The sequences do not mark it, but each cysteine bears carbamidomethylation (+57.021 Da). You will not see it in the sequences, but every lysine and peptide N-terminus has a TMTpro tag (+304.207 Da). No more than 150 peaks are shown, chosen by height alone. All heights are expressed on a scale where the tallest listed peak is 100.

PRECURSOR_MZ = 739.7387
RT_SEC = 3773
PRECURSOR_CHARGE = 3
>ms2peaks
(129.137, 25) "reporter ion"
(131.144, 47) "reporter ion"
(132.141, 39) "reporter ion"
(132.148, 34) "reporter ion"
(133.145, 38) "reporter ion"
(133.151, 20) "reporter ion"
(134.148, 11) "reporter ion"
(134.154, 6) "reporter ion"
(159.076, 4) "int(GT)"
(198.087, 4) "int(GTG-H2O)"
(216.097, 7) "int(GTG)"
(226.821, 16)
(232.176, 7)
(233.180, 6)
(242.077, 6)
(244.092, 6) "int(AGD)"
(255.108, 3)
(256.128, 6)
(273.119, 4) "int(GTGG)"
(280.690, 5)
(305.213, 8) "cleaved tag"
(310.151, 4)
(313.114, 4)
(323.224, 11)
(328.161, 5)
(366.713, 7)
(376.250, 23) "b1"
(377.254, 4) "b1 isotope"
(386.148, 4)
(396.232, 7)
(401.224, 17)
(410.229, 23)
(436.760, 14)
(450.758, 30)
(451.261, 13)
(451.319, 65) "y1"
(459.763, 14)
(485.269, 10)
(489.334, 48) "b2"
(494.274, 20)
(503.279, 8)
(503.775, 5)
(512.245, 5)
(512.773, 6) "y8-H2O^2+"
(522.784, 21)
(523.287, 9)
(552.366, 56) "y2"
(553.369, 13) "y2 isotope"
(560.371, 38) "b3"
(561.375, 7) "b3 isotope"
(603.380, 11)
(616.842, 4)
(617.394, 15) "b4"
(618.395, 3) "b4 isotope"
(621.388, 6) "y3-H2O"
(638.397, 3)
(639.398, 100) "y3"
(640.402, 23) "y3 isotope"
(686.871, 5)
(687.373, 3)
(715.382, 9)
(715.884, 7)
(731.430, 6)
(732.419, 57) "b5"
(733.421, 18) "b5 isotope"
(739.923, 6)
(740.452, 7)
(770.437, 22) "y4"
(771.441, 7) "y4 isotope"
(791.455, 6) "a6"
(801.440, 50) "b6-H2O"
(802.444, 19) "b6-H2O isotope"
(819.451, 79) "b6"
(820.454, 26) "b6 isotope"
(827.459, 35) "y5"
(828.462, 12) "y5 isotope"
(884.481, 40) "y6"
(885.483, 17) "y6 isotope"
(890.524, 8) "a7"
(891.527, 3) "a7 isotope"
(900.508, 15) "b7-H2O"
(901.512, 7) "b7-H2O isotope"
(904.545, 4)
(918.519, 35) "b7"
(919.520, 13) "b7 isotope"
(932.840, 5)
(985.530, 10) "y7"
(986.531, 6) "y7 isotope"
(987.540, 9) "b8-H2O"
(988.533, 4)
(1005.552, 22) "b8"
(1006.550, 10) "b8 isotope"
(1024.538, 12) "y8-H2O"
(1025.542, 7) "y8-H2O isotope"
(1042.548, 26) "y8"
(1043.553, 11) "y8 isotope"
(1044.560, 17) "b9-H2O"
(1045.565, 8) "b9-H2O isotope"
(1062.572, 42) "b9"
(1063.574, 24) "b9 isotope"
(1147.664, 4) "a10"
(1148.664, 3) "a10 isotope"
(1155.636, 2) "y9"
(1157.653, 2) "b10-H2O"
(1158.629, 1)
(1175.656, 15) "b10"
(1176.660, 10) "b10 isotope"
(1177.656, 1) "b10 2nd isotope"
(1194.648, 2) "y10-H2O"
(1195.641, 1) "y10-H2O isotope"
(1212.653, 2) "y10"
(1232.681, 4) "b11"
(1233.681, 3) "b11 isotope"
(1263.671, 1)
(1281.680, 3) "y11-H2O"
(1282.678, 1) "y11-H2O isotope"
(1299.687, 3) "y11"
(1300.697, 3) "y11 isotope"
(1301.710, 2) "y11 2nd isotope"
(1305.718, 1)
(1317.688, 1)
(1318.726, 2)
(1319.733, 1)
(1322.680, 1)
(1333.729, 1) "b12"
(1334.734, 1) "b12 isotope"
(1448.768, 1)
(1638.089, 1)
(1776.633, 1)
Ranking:
1) AIAGDSVSGLGTGGMSTK (prob. 99%)
PTMs: only the fixed ones
Precursor mass error: -1.1 ppm
Bonds covered: 17 of 17
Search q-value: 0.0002
Neutral mass: 2216.194 Da

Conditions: Peptides were generated by digestion with trypsin. The instrument used was Orbitrap Fusion Lumos.